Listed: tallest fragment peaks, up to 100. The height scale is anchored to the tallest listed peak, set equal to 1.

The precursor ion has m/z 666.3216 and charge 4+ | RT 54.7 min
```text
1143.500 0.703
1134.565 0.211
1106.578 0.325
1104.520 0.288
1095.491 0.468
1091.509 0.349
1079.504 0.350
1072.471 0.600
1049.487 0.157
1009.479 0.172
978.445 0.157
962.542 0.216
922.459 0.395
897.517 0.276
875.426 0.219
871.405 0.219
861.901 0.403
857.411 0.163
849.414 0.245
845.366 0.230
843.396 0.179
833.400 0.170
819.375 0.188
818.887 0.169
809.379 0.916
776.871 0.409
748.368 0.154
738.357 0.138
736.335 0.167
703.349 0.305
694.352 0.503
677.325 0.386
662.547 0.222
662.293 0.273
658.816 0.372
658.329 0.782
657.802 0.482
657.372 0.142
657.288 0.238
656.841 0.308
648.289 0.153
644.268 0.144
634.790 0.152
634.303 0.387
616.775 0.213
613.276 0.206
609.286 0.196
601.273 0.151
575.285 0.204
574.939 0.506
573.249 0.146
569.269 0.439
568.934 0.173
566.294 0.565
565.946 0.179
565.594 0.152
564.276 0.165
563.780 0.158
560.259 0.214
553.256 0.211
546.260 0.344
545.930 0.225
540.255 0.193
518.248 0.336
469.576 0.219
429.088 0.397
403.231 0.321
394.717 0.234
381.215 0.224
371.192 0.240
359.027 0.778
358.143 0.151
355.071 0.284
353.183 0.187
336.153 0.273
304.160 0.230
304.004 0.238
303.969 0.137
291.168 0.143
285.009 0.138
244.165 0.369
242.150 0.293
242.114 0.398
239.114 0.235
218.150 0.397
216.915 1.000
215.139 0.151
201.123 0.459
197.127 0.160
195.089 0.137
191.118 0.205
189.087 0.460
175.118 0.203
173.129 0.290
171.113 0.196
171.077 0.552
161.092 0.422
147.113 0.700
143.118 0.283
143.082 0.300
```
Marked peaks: 175.118 = y1 +R, 304.160 = y2 +E, 403.231 = y3 +V, 566.294 = y4 +Y, 694.352 = y5 +Q, 809.379 = y6 +D, 922.459 = y7 +L, 1009.479 = y8 +S, 1106.578 = b9, 703.349 = b12^2 +PSD, 776.871 = b13^2 +M[Oxidation], 518.248 = b13^3, 677.325 = y5-17, 818.887 = b14-17^2, 861.901 = b15-18^2
Possible identities:
1. LLRFQSSHHPSDM[Oxidation]TSLDQYVER (very strong, 99%)
Chemical formula: C114H176N34O38S
Precursor error: -1.2 ppm
Bonds covered: 11 of 21
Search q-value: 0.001
Protein: Endoplasmin (HSP90B1, Q95M18)
Residues: 509-530
Neutral mass: 2661.257 Da
Residues whose order the peaks leave open: L1-H9, P10-D12

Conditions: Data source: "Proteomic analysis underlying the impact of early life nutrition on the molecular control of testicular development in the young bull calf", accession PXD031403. Organism: Bos taurus. Sample conditions: material: testes parenchyma. The protein sample was treated with trypsin for digestion. Instrument and fragmentation method: Q Exactive, HCD.